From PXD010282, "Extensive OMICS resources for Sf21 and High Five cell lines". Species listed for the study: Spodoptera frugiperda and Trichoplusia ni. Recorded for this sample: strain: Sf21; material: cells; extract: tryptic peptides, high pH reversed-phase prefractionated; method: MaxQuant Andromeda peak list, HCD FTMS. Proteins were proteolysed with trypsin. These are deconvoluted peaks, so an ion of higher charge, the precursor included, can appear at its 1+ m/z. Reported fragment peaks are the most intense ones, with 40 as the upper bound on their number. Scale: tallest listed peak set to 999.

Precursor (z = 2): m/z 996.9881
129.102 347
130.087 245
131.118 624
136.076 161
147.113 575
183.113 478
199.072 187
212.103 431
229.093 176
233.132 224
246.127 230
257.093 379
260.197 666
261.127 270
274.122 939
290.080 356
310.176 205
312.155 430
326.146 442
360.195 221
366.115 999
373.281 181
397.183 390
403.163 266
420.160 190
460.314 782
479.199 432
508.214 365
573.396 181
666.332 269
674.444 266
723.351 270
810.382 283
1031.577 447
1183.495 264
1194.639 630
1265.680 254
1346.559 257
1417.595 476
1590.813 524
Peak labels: y1 +K = 147.113, y2 +L = 260.197, y3 +I = 373.281, y4 +S = 460.314, y5 +I = 573.396, y6 +T = 674.444, y9 +NNE = 1031.577, y10 +Y = 1194.639, y11 +A = 1265.680, y14 +PNN = 1590.813, b2 +LC(cam) = 274.122, b3 +E = 403.163, y1-H2O = 129.102, y1-NH3 = 130.087, a2 = 246.127, internal PN = 212.103, internal NN = 229.093, internal C(cam)E = 290.080, internal PNN = 326.146, internal PNNA = 397.183, imm. Y = 136.076
Candidates, best first: {"LC(cam)EPNNAYNNETISILK": 0.99}
Mods: carbamidomethylation on C2 | Molecular formula: C85H137N23O30S | Calculated mass: 1991.9622 Da | Backbone bonds with an ion: 11 of 16 | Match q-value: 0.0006 | Measured neutral mass: 1991.962 Da